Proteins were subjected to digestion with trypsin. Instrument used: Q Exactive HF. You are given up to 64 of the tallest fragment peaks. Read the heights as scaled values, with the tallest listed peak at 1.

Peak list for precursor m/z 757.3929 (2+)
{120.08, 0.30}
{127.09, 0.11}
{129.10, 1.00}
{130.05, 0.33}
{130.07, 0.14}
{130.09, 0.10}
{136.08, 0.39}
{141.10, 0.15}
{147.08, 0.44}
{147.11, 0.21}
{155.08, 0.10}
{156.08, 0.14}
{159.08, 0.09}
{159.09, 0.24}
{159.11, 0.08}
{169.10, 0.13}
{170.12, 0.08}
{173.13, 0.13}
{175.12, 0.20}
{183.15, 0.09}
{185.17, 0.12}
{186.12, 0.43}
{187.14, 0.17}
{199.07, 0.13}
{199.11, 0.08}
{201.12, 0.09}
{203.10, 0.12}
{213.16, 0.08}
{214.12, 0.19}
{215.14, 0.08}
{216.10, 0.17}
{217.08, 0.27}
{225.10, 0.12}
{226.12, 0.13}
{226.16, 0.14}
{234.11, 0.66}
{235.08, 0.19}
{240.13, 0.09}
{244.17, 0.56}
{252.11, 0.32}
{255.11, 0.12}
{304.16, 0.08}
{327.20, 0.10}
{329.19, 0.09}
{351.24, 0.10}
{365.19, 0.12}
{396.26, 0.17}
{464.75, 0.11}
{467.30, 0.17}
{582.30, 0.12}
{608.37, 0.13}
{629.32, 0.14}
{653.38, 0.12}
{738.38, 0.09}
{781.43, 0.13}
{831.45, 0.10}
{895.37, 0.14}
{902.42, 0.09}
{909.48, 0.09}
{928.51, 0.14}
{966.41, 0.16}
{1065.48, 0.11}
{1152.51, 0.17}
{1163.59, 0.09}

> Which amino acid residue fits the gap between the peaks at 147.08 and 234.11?
The step is 87.03; serine (S) has residue mass 87.03 and matches it.

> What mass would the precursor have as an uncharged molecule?
That works out to 1512.771 Da: (m/z − 1.00728) × 2.

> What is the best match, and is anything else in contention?
KGPIAWQQGNTVSQ
How sure: almost certain

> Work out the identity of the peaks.
130.05: y1-NH3+
147.08: y1+
159.09: Imm-W
169.10: b2-NH3+
186.12: b2+
216.10: y2-H2O+
217.08: y2-NH3+
234.11: y2+
396.26: b4+
467.30: b5+
582.30: b11-H2O++
653.38: b6+
781.43: b7+
1163.59: b11-H2O+